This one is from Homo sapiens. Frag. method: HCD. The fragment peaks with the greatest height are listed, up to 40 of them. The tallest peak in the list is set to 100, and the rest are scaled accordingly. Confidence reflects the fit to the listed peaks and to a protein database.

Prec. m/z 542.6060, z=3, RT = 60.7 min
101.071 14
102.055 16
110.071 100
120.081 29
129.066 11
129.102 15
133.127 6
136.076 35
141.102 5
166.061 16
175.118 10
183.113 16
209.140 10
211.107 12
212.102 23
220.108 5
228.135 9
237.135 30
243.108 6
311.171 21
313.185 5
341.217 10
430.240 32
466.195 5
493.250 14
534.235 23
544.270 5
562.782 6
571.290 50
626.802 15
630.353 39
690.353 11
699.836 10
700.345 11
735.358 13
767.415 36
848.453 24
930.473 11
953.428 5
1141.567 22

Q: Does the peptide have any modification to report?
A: Nope.

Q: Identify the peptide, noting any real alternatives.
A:
  LNGAEPNYHSLPSAR - 99%

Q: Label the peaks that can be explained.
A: 101.071 int. GA-CO; 102.055 imm(E); 110.071 imm(H); 129.066 int. GA; 136.076 imm(Y); 175.118 y1+; 211.107 b2-NH3+; 212.102 int. PN; 228.135 b2+; 243.108 int. NGA; 430.240 y4+; 562.782 y10-NH3++; 571.290 y10++; 626.802 y11-H2O++; 630.353 y6+; 699.836 y13++; 767.415 y7+; 930.473 y8+; 1141.567 y10+

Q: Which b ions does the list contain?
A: b2.

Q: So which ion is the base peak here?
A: What appears at m/z 110.071 is imm(H), namely the immonium ion of histidine.

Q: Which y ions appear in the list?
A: y1, y4, y6, y7, y8, y10 and y13.

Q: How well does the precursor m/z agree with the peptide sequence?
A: Calculation gives m/z 542.6059, hence an error of +0.2 ppm.